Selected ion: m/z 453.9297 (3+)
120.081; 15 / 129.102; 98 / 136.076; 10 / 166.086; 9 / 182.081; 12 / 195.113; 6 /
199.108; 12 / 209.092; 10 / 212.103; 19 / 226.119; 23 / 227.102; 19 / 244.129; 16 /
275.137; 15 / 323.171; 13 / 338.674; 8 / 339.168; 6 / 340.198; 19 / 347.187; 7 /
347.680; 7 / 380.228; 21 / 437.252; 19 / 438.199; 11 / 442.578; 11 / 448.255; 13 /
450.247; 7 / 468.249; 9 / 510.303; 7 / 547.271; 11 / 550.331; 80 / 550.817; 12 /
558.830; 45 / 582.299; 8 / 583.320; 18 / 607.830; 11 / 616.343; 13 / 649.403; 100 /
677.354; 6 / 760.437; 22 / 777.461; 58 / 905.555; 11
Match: KDPNKQVIRVY, probability 99%
Modifications: none; Chemical formula: C61H102N18O17; Precursor error: +0.2 ppm; Bonds covered: 9 of 10; Source protein: Eukaryotic translation initiation factor 3 subunit D (EIF3D, O15371)
Marked peaks: 182.081 y1+; 437.252 y3+; 550.331 y4+; 649.403 y5+; 777.461 y6+; 905.555 y7+; 510.303 y8++; 558.830 y9++; 616.343 y10++; 244.129 b2+; 583.320 b5+; 760.437 y6-NH3+; 607.830 y10-NH3++; 226.119 b2-H2O+; 227.102 b2-NH3+; 323.171 b3-H2O+; 438.199 b4-NH3+; 347.187 b6-H2O++; 347.680 b6-NH3++; 448.255 precursor-NH3+++; 212.103 internal PN; 340.198 internal PNK; 136.076 imm(Y)

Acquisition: The specimen is from Homo sapiens. Experimental condition: strain: HEK 293T; extract: chymotrypsin digest. Digest: chymotrypsin. Fragmentation was carried out by HCD, with Q Exactive as the instrument.